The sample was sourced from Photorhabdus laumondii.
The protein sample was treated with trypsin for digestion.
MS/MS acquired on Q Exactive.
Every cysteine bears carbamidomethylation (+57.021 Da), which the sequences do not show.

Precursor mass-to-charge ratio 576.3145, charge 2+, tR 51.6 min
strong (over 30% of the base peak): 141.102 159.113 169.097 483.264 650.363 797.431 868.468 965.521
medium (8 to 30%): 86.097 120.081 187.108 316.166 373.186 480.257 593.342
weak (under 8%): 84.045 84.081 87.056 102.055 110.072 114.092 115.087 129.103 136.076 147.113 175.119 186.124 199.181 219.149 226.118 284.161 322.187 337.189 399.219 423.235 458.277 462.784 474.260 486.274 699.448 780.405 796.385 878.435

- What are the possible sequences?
  SVPAFGLGTFR
Confidence in the match: near certain

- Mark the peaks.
  86.097,immonium L/I
120.081,immonium F
159.113,a2
169.097,b2-H2O
175.119,y1
187.108,b2
284.161,b3
316.166,int(PAF)
322.187,y2
337.189,b4-H2O
373.186,int(PAFG)
399.219,y7^2
423.235,y3
474.260,y9-H2O^2
480.257,y4
483.264,y9^2
486.274,int(PAFGL)
593.342,y5
650.363,y6
780.405,y7-NH3
797.431,y7
868.468,y8
965.521,y9

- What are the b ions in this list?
  b2 and b3.

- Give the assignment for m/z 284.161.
  mz=284.161; ion=b3; description=the first 3 residues (SVP), charge 1+

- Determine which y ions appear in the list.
  y1, y2, y3, y4, y5, y6, y7, y8 and y9.